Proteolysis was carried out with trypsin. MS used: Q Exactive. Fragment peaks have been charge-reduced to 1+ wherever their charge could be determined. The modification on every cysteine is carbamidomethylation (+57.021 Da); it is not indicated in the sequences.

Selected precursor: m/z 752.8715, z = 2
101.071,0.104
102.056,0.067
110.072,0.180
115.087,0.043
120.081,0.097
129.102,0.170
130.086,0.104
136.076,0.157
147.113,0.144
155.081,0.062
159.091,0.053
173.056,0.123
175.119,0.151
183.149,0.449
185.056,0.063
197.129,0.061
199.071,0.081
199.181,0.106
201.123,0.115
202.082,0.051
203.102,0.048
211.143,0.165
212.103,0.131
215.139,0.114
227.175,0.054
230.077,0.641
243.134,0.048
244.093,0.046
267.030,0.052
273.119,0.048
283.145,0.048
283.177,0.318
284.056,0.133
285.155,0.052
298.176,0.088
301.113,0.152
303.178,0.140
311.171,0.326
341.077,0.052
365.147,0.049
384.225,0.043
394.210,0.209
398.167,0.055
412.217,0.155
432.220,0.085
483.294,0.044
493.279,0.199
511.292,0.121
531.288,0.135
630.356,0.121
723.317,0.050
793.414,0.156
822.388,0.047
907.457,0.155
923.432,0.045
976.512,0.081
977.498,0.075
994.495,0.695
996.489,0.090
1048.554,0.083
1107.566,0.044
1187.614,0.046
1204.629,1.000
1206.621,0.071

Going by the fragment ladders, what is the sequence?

Precursor (2+) at m/z 752.8715: neutral mass 1503.728 Da.

y series, C-terminal end first, starting from the mass of water plus a proton (19.018):
y1 175.119: +156.101 = R
y2 303.178: +128.059 = Q
y3 432.220: +129.042 = E
y4 531.288: +99.068 = V
y5 630.356: +99.068 = V
y6 793.414: +163.058 = Y
y7 907.457: +114.043 = N
y8 994.495: +87.038 = S
y9 1107.566: +113.071 = L/I
y10 1204.629: +97.063 = P
How far from the last y ion to MH+? 300.11 = possibly H + Y, or N + W

b series (read from the N-terminus; start 1.007, a proton):
b2 173.056: +172.049 = possibly D + G
b3 230.077: +57.021 = G
b4 301.113: +71.036 = A
b5 398.167: +97.054 = P

Together the steps give [gap 172.049]GAPLSNYVVEQR, with each open stretch written as its mass. Any L could be I.

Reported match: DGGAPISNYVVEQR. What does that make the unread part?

172.049: DG, 172.048 by calculation
Its calculated mass is 1503.732 Da, and the precursor gives 1503.728.

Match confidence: 0.99
Fragment annotation:
175.119,y1
303.178,y2
432.220,y3
531.288,y4
630.356,y5
793.414,y6
907.457,y7
994.495,y8
1107.566,y9
1204.629,y10
173.056,b2
230.077,b3
301.113,b4
398.167,b5
1187.614,y10-NH3
202.082,a3
273.119,a4
183.149,internal PI-CO
201.123,internal IS
211.143,internal PI
298.176,internal PIS
365.147,internal SNY
412.217,internal PISN
101.071,Q immonium
102.056,E immonium
136.076,Y immonium